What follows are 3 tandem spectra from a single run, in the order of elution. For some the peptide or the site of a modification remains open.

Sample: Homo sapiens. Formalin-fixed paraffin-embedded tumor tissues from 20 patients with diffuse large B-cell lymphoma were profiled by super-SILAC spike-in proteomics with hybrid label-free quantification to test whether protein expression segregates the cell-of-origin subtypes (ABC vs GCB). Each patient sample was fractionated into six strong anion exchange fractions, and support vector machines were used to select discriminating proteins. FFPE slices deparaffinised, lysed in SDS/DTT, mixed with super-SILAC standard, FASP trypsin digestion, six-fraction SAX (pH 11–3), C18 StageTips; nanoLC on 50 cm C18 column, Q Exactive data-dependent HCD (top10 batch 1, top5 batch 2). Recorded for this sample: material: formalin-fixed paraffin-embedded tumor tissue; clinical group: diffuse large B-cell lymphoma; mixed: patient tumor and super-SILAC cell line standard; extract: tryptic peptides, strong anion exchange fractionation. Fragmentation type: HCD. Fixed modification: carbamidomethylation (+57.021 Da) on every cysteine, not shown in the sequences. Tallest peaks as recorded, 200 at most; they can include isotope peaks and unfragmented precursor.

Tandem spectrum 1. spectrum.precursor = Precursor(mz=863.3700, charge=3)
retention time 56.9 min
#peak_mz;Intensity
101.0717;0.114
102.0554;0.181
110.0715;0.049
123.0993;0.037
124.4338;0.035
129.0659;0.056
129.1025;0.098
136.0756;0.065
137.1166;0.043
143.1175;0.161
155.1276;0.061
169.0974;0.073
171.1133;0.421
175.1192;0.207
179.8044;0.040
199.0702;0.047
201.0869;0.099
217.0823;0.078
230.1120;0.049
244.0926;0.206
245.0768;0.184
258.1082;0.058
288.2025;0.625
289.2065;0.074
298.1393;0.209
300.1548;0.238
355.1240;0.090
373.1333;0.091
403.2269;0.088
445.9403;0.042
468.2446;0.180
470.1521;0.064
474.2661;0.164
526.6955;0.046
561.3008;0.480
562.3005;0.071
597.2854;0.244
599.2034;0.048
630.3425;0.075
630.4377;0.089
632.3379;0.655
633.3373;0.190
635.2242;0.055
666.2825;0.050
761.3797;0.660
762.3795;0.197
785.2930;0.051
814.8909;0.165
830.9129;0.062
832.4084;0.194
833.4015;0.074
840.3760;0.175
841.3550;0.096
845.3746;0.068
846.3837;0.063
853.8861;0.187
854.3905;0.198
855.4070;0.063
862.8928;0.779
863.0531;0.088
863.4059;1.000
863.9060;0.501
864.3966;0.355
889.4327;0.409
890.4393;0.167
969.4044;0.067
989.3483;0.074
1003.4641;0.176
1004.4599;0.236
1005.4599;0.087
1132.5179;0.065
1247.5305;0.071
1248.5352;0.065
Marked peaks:
| m/z | ion |
|---|---|
| 175.1192 | y1 |
| 288.2025 | y2 |
| 403.2269 | y3 |
| 474.2661 | y4 |
| 561.3008 | y5 |
| 632.3379 | y6 |
| 761.3797 | y7 |
| 832.4084 | y8 |
| 889.4327 | y9 |
| 1003.4641 | y10 |
| 1132.5179 | y11 |
| 1247.5305 | y12 |
| 171.1133 | b2 |
| 300.1548 | b3 |
| 468.2446 | b5 |
| 597.2854 | b6 |
| 841.3550 | b8 |
| 969.4044 | b9 |
| 143.1175 | a2 |
| 129.0659 | internal GA |
| 169.0974 | internal PA |
| 201.0869 | internal AE |
| 217.0823 | internal EN[Deamidated]-CO |
| 230.1120 | internal ASA |
| 244.0926 | internal QD |
| 245.0768 | internal EN[Deamidated] |
| 258.1082 | internal EQ |
| 298.1393 | internal AEP |
| 355.1240 | internal N[Deamidated]EQ-H2O |
| 373.1333 | internal N[Deamidated]EQ |
| 101.0717 | imm(Q) |
| 102.0554 | imm(E) |
| 289.2065 | y2 isotope |
| 562.3005 | y5 isotope |
| 633.3373 | y6 isotope |
| 762.3795 | y7 isotope |
| 890.4393 | y9 isotope |
| 1248.5352 | y12 isotope |
Leading candidate: VAEPAEN[Deamidated]EQDEQDENGAEASADLR
Estimated probability: 30%
Not ruled out: VAEPAENEQDEQDEN[Deamidated]GAEASADLR (25%); VAEPAENEQ[Deamidated]DEQDENGAEASADLR (20%); VAEPAENEQDEQ[Deamidated]DENGAEASADLR (10%); something unlisted (15%)
The peaks do not settle the modification site.
Neutral mass: 2587.088 Da

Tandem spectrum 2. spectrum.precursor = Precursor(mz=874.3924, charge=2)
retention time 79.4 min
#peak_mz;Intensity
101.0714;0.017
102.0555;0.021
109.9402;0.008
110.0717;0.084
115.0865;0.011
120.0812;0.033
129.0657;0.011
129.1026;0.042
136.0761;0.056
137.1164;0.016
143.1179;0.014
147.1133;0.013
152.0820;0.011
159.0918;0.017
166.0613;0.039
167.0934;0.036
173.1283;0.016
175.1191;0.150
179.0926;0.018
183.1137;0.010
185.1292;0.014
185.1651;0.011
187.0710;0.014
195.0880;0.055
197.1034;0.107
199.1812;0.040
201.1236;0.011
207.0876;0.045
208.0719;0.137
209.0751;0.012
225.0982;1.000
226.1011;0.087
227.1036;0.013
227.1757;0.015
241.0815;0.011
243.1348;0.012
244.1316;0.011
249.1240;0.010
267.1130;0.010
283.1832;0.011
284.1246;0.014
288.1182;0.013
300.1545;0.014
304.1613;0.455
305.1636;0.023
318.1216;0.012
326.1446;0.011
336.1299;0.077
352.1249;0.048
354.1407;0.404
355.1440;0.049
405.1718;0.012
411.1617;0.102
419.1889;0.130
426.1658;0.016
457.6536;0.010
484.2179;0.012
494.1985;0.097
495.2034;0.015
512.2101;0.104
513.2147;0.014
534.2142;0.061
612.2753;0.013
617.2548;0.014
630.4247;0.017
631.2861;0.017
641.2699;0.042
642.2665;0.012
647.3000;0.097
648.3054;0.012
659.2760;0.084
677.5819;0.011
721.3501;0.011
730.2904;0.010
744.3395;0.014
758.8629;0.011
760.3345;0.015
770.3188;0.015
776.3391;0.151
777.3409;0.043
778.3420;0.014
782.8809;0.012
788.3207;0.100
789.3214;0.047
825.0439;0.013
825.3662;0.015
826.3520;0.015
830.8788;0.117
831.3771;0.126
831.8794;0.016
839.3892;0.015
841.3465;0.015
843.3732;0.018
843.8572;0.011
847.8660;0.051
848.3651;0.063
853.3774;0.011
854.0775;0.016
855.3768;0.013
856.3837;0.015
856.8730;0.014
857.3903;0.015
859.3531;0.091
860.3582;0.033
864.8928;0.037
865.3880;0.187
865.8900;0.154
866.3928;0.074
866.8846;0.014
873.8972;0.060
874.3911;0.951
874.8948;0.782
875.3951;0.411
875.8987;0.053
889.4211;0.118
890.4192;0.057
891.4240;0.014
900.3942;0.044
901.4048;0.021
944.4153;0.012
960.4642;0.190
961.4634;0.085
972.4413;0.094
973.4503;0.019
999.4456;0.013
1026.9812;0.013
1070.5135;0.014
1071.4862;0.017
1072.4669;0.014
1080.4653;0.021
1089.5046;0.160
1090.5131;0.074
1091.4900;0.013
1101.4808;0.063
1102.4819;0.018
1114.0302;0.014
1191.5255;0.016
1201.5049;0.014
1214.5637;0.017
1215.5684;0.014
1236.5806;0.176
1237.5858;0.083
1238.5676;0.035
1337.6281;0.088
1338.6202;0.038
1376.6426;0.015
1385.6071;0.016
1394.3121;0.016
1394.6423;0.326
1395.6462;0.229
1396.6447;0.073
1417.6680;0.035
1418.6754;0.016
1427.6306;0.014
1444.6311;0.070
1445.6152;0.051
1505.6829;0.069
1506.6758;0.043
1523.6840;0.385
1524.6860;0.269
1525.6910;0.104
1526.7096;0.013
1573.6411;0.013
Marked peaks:
| m/z | ion |
|---|---|
| 175.1191 | y1 |
| 304.1613 | y2 |
| 419.1889 | y3 |
| 534.2142 | y4 |
| 647.3000 | y5 |
| 776.3391 | y6 |
| 889.4211 | y7 |
| 960.4642 | y8 |
| 1089.5046 | y9 |
| 1236.5806 | y10 |
| 1337.6281 | y11 |
| 1394.6423 | y12 |
| 1523.6840 | y13 |
| 830.8788 | y14(2+) |
| 225.0982 | b2 |
| 354.1407 | b3 |
| 411.1617 | b4 |
| 512.2101 | b5 |
| 659.2760 | b6 |
| 788.3207 | b7 |
| 859.3531 | b8 |
| 972.4413 | b9 |
| 1101.4808 | b10 |
| 1214.5637 | b11 |
| 1444.6311 | b13 |
| 1071.4862 | y9-H2O |
| 1072.4669 | y9-NH3 |
| 1376.6426 | y12-H2O |
| 1505.6829 | y13-H2O |
| 207.0876 | b2-H2O |
| 336.1299 | b3-H2O |
| 494.1985 | b5-H2O |
| 641.2699 | b6-H2O |
| 770.3188 | b7-H2O |
| 841.3465 | b8-H2O |
| 197.1034 | a2 |
| 326.1446 | a3 |
| 484.2179 | a5 |
| 631.2861 | a6 |
| 865.3880 | precursor-H2O(2+) |
| 874.3911 | precursor(2+) |
| 185.1292 | internal AI |
| 187.0710 | internal EG |
| 243.1348 | internal IQ[Deamidated] |
| 249.1240 | internal TF |
| 288.1182 | internal EGT |
| 102.0555 | imm(E) |
| 110.0717 | imm(H) |
| 120.0812 | imm(F) |
| 226.1011 | b2 isotope |
| 227.1036 | b2 2nd isotope |
| 305.1636 | y2 isotope |
| 355.1440 | b3 isotope |
| 495.2034 | b5-H2O isotope |
| 513.2147 | b5 isotope |
| 648.3054 | y5 isotope |
| 777.3409 | y6 isotope |
| 778.3420 | y6 2nd isotope |
| 789.3214 | b7 isotope |
| 831.3771 | y14(2+) isotope |
| 831.8794 | y14(2+) 2nd isotope |
| 860.3582 | b8 isotope |
| 865.8900 | precursor-H2O(2+) isotope |
| 866.3928 | precursor-H2O(2+) 2nd isotope |
| 874.8948 | precursor(2+) isotope |
| 875.3951 | precursor(2+) 2nd isotope |
| 875.8987 | precursor(2+) 3rd isotope |
| 890.4192 | y7 isotope |
| 891.4240 | y7 2nd isotope |
| 961.4634 | y8 isotope |
| 973.4503 | b9 isotope |
| 1090.5131 | y9 isotope |
| 1102.4819 | b10 isotope |
| 1215.5684 | b11 isotope |
| 1237.5858 | y10 isotope |
| 1338.6202 | y11 isotope |
| 1395.6462 | y12 isotope |
| 1396.6447 | y12 2nd isotope |
| 1506.6758 | y13-H2O isotope |
| 1524.6860 | y13 isotope |
| 1525.6910 | y13 2nd isotope |
Leading candidate: SHEGTFEAIQ[Deamidated]LDDER
Estimated probability: 99%
Calculated mass: 1746.7697 Da | Precursor error: +0.3 ppm | Neutral mass: 1746.770 Da | Stretches of unproven order: none

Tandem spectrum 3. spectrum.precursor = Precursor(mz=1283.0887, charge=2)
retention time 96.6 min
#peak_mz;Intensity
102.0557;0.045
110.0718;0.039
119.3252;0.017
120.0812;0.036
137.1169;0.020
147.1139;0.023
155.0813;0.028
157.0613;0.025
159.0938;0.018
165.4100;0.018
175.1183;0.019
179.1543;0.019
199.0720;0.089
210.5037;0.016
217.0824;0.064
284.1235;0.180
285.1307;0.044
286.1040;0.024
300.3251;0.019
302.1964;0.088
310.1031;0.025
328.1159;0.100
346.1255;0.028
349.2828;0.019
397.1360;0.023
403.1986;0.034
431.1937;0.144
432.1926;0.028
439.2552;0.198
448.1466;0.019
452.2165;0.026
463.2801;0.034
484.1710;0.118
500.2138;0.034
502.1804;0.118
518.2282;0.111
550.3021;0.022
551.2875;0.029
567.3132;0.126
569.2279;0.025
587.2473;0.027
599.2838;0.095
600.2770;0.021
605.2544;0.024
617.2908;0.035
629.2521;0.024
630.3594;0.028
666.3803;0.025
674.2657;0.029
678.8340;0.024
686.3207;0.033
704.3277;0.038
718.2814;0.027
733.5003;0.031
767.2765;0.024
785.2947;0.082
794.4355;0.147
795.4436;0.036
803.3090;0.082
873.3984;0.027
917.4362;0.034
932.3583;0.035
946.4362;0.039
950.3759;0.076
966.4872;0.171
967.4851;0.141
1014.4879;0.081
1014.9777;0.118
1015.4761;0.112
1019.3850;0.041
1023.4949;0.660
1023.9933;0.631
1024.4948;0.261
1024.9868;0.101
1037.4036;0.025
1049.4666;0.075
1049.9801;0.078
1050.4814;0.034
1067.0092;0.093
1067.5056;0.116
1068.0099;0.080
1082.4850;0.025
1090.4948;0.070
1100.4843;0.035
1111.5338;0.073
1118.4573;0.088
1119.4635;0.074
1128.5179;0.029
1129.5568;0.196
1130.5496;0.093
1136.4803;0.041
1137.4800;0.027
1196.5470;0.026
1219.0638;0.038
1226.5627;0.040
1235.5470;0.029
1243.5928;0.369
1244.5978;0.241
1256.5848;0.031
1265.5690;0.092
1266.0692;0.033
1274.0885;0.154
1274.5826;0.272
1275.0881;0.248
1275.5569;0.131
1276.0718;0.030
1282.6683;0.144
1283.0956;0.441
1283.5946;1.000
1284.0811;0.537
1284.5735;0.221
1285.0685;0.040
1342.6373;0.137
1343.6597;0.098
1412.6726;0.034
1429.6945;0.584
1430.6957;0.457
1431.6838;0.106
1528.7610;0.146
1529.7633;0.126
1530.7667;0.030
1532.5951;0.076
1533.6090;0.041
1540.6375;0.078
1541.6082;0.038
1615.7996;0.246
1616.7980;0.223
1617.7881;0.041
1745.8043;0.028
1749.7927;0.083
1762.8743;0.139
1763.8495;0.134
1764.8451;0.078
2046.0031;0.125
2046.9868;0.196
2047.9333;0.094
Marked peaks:
| m/z | ion |
|---|---|
| 1129.5568 | y10 |
| 1243.5928 | y11 |
| 1429.6945 | y13 |
| 1528.7610 | y14 |
| 1615.7996 | y15 |
| 1762.8743 | y16 |
| 2046.0031 | y19 |
| 1023.4949 | y19(2+) |
| 1067.0092 | y20(2+) |
| 217.0824 | b2 |
| 346.1255 | b3 |
| 674.2657 | b7 |
| 803.3090 | b8 |
| 950.3759 | b9 |
| 1037.4036 | b10 |
| 1136.4803 | b11 |
| 1226.5627 | y11-NH3 |
| 1412.6726 | y13-NH3 |
| 1014.4879 | y19-H2O(2+) |
| 1014.9777 | y19-NH3(2+) |
| 199.0720 | b2-H2O |
| 328.1159 | b3-H2O |
| 502.1804 | b5-H2O |
| 785.2947 | b8-H2O |
| 932.3583 | b9-H2O |
| 1019.3850 | b10-H2O |
| 1118.4573 | b11-H2O |
| 1100.4843 | b21-NH3(2+) |
| 102.0557 | a1 |
| 1274.0885 | precursor-H2O(2+) |
| 1274.5826 | precursor-NH3(2+) |
| 1283.0956 | precursor(2+) |
| 155.0813 | internal PG |
| 284.1235 | internal PGE |
| 431.1937 | internal PGEF |
| 518.2282 | internal PGEFS |
| 617.2908 | internal PGEFSV |
| 120.0812 | imm(F) |
| 432.1926 | internal PGEF isotope |
| 1015.4761 | y19-NH3(2+) isotope |
| 1023.9933 | y19(2+) isotope |
| 1024.4948 | y19(2+) 2nd isotope |
| 1067.5056 | y20(2+) isotope |
| 1068.0099 | y20(2+) 2nd isotope |
| 1119.4635 | b11-H2O isotope |
| 1137.4800 | b11 isotope |
| 1244.5978 | y11 isotope |
| 1275.0881 | precursor-NH3(2+) isotope |
| 1283.5946 | precursor(2+) isotope |
| 1430.6957 | y13 isotope |
| 1529.7633 | y14 isotope |
| 1530.7667 | y14 2nd isotope |
| 1616.7980 | y15 isotope |
| 1617.7881 | y15 2nd isotope |
Leading candidate: ESESSPGEFSVSVNNR[Deamidated]AQRGPCLG
Estimated probability: 65%
Not ruled out: ESESSPGEFSVSVNNRAQ[Deamidated]RGPCLG (15%); ESESSPGEFSVSVNN[Deamidated]RAQRGPCLG (5%); something unlisted (15%)
The peaks do not settle the modification site.
Neutral mass: 2564.163 Da